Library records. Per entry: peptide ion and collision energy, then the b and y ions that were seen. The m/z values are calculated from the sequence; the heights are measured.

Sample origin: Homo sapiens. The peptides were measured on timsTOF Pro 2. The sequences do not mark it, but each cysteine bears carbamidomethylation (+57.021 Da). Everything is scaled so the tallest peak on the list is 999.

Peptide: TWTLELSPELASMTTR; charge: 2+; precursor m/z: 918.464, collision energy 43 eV
* 1092.535 -> 999 [y10]
* 595.287 -> 899 [y5]
* 1005.503 -> 592 [y9]
* 502.266 -> 528 [b4]
* 831.425 -> 510 [b7]
* 389.182 -> 459 [b3]
* 744.393 -> 395 [b6]
* 779.408 -> 395 [y7]
* 1548.794 -> 367 [y14]
* 666.324 -> 346 [y6]
* 908.451 -> 322 [y8]
* 1205.620 -> 310 [y11]
* 377.214 -> 282 [y3]
* 276.167 -> 216 [y2]
* 1334.662 -> 197 [y12]
* 1447.746 -> 185 [y13]
* 631.309 -> 30 [b5]

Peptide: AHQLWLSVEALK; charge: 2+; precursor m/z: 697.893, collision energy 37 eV
* 636.325 -> 999 [b5]
* 450.246 -> 856 [b4]
* 1186.683 -> 815 [y10]
* 646.377 -> 746 [y6]
* 331.234 -> 700 [y3]
* 749.409 -> 695 [b6]
* 759.461 -> 637 [y7]
* 1058.625 -> 632 [y9]
* 337.162 -> 562 [b3]
* 1248.674 -> 517 [b11]
* 945.540 -> 511 [y8]
* 836.441 -> 431 [b7]
* 559.345 -> 190 [y5]

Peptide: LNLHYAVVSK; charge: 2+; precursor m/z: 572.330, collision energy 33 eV
* 333.213 -> 999 [y3]
* 478.277 -> 933 [b4]
* 234.145 -> 819 [y2]
* 803.441 -> 754 [y7]
* 228.134 -> 596 [b2]
* 1030.568 -> 565 [y9]
* 910.515 -> 473 [b8]
* 666.382 -> 464 [y6]
* 432.282 -> 425 [y4]
* 811.446 -> 408 [b7]
* 641.341 -> 403 [b5]
* 712.378 -> 386 [b6]
* 997.547 -> 285 [b9]
* 916.525 -> 245 [y8]

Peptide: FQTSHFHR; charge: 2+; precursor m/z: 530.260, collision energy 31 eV
* 276.134 -> 999 [b2]
* 683.337 -> 936 [y5]
* 748.341 -> 664 [b6]
* 784.385 -> 631 [y6]
* 885.400 -> 555 [b7]
* 459.246 -> 504 [y3]
* 596.305 -> 394 [y4]
* 312.178 -> 385 [y2]
* 912.443 -> 322 [y7]

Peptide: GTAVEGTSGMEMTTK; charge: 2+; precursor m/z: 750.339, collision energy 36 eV
* 248.160 -> 999 [y2]
* 985.433 -> 823 [y9]
* 1042.454 -> 725 [y10]
* 616.294 -> 555 [b7]
* 797.353 -> 431 [y7]
* 1151.471 -> 431 [b12]
* 1171.497 -> 261 [y11]

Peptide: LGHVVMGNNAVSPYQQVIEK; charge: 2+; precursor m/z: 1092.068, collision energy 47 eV
* 1092.562 -> 999 [b11]
* 744.425 -> 460 [y6]
* 308.172 -> 415 [b3]
* 389.239 -> 390 [y3]
* 637.349 -> 374 [b6]
* 1179.594 -> 371 [b12]
* 506.309 -> 355 [b5]
* 1004.541 -> 317 [y8]
* 993.493 -> 314 [b10]
* 276.155 -> 298 [y2]
* 1489.765 -> 292 [y13]
* 1190.642 -> 279 [y10]
* 488.308 -> 276 [y4]
* 1439.710 -> 273 [b14]
* 922.456 -> 241 [b9]
* 1091.573 -> 203 [y9]
* 1546.786 -> 184 [y14]
* 407.240 -> 41 [b4]

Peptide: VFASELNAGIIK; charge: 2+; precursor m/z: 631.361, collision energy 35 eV
* 1015.578 -> 999 [y10]
* 615.382 -> 635 [y6]
* 501.340 -> 502 [y5]
* 832.420 -> 424 [b8]
* 405.213 -> 411 [b4]
* 857.509 -> 361 [y8]
* 318.181 -> 355 [b3]
* 944.541 -> 324 [y9]
* 1162.647 -> 311 [y11]
* 761.383 -> 299 [b7]
* 247.144 -> 264 [b2]
* 430.302 -> 251 [y4]
* 534.256 -> 201 [b5]
* 728.466 -> 189 [y7]
* 1115.609 -> 166 [b11]

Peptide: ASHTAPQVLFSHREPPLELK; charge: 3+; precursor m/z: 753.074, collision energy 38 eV
* 981.544 -> 999 [y17++]
* 1050.073 -> 798 [y18++]
* 931.020 -> 793 [y16++]
* 716.876 -> 719 [b13++]
* 999.513 -> 651 [b18++]
* 296.135 -> 632 [b3]
* 782.946 -> 609 [y13++]
* 1465.816 -> 586 [y12]
* 895.502 -> 522 [y15++]
* 696.429 -> 500 [y6]
* 825.472 -> 477 [y7]
* 468.220 -> 472 [b5]
* 981.573 -> 458 [y8]
* 389.239 -> 403 [y3]
* 397.183 -> 353 [b4]
* 1056.055 -> 353 [b19++]
* 1118.632 -> 321 [y9]
* 905.484 -> 316 [b9]

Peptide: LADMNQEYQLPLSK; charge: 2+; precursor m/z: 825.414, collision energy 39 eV
* 444.282 -> 999 [y4]
* 802.340 -> 762 [b7]
* 685.424 -> 666 [y6]
* 234.145 -> 524 [y2]
* 977.530 -> 524 [y8]
* 1219.632 -> 516 [y10]
* 545.239 -> 504 [b5]
* 300.155 -> 445 [b3]
* 1093.462 -> 429 [b9]
* 848.488 -> 416 [y7]
* 1206.546 -> 395 [b10]
* 673.297 -> 366 [b6]
* 1105.589 -> 312 [y9]
* 1350.672 -> 291 [y11]
* 965.403 -> 283 [b8]
* 557.366 -> 216 [y5]